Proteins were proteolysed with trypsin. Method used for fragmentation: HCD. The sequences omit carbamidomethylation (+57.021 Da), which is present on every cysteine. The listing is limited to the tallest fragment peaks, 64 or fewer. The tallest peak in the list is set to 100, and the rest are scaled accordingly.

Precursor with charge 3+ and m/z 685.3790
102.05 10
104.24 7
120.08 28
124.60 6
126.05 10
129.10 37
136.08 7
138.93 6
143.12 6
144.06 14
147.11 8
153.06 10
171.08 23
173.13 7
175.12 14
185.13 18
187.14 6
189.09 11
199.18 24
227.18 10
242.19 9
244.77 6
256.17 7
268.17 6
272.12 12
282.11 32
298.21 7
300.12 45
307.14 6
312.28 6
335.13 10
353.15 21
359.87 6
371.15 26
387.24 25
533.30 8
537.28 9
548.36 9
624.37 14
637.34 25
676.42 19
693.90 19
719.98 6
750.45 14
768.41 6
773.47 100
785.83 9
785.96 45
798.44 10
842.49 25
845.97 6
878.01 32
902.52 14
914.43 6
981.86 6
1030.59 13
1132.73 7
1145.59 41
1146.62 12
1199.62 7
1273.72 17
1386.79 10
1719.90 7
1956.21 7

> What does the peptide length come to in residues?
18 residues.

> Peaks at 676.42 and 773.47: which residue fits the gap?
Gap: 97.05 | Match: proline (P) | Residue mass: 97.05

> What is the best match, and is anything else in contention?
1) (+42.01)-EQAIALLKDQEPGAFIIR (confidence 99%)

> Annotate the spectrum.
ion	m/z
imm(E)	102.05
imm(F)	120.08
a1	144.06
y1	175.12
internal AI	185.13
internal LL-28	199.18
internal LL	227.18
internal LK	242.19
internal AIA	256.17
a2	272.12
b2-18	282.11
internal IAL	298.21
b2	300.12
b3-18	353.15
b3	371.15
y7(2+)	387.24
b5-18	537.28
y4	548.36
y11(2+)	637.34
y6	676.42
y12(2+)	693.90
y7	773.47
y14(2+)	785.96
y15(2+)	842.49
y16(2+)	878.01
y8	902.52
y10	1145.59
y12	1386.79

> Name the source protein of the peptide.
Tensin-1 (TNS1, Q9HBL0), residues 1575 to 1592.

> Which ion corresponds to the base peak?
m/z 773.47: y7, the last 7 residues (PGAFIIR), charge 1+.